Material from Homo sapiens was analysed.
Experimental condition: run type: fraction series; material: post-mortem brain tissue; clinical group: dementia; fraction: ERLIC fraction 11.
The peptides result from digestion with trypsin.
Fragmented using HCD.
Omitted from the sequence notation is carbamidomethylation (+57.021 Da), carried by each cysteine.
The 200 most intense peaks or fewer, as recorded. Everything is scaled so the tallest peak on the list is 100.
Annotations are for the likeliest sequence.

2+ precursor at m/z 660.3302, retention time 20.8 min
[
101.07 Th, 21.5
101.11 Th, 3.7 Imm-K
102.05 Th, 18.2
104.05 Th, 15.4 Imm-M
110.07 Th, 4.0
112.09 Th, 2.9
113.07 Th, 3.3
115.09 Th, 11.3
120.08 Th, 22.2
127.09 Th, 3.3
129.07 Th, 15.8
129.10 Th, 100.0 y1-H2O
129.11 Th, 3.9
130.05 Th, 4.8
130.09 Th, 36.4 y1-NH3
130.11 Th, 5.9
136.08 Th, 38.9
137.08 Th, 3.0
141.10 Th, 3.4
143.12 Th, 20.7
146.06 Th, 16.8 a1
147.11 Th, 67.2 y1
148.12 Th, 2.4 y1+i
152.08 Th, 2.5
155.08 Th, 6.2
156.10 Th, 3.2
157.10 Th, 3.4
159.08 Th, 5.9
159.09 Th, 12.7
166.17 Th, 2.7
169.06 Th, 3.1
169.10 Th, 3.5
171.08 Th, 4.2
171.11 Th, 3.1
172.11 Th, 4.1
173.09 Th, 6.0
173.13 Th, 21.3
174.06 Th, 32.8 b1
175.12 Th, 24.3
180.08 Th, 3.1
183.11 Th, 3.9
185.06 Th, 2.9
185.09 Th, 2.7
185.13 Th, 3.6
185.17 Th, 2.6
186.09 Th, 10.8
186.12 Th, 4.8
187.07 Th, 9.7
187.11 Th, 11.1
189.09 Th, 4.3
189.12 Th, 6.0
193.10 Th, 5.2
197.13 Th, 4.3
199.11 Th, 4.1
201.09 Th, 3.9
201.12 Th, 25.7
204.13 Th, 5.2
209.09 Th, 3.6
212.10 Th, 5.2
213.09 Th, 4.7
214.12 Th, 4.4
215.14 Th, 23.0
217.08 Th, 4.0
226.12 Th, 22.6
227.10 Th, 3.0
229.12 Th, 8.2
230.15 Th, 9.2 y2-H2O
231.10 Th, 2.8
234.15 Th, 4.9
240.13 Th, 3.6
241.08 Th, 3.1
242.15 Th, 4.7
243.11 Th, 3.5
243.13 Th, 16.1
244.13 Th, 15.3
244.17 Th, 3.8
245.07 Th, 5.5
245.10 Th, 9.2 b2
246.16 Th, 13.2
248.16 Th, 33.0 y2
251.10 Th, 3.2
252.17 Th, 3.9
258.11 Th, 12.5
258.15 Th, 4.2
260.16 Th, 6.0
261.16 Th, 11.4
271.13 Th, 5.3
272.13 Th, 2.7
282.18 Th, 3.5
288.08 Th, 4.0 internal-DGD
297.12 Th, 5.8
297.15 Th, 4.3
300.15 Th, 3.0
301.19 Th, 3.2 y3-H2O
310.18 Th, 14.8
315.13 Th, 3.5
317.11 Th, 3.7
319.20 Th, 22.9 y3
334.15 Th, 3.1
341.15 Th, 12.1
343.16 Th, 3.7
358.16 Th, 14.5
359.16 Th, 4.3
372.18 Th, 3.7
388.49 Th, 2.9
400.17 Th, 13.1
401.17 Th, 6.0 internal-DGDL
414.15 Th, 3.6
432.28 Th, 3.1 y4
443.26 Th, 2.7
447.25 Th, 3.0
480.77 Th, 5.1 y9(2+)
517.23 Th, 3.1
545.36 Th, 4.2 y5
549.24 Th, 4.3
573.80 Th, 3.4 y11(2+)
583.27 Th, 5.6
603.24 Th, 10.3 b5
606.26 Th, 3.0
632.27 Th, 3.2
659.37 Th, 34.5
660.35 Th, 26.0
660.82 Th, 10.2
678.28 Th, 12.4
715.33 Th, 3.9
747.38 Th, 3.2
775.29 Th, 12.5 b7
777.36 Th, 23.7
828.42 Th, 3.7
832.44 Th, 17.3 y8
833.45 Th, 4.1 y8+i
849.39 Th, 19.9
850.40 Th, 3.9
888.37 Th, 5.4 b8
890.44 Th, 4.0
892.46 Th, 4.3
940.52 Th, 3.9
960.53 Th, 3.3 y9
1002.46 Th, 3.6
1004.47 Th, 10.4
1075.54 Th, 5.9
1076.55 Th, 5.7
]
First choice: [Acetyl]-MADKDGDLIATK (confidence 0.99)
PTMs: acetylation on the N-terminus
Molecular formula: C55H94N14O21S
Error: +1.5 ppm
Bond coverage: 10 of 11